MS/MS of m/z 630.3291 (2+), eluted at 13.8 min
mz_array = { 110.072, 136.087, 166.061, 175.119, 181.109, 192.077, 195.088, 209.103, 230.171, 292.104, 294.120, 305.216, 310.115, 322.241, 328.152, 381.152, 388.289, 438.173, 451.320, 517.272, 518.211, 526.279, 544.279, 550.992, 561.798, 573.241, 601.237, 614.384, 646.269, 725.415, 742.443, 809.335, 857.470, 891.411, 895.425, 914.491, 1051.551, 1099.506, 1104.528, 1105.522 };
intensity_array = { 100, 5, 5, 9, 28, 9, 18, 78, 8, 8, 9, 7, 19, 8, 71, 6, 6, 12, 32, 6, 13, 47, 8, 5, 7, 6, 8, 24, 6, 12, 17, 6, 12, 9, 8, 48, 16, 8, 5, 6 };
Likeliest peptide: HAHGDQYK(tmtpro) - 99%
Precursor error: +4.5 ppm | Intensity explained: 82% | Bond coverage: 7 of 7 | Protein match: Isocitrate dehydrogenase [NADP], mitochondrial (IDH2, P48735)
Explained peaks:
110.072	Imm-H
209.103	b2
328.152	b3-H2O
914.491	y5
526.279	y6^2
451.320	y1
181.109	a2
614.384	y2
310.115	internal HGD
195.088	internal HG
742.443	y3
1051.551	y6
518.211	b5
438.173	internal HGDQ
725.415	y3-NH3
857.470	y4
561.798	y7^2
305.216	cleaved tag
517.272	y6-H2O^2
381.152	internal AHGD
646.269	b6
809.335	b7

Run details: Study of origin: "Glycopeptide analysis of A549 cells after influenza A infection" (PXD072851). The sample: organism: Homo sapiens; influenza A virus; strain: A549; material: cells; fraction: F13. For digestion, trypsin was used. MS/MS fragmentation: HCD.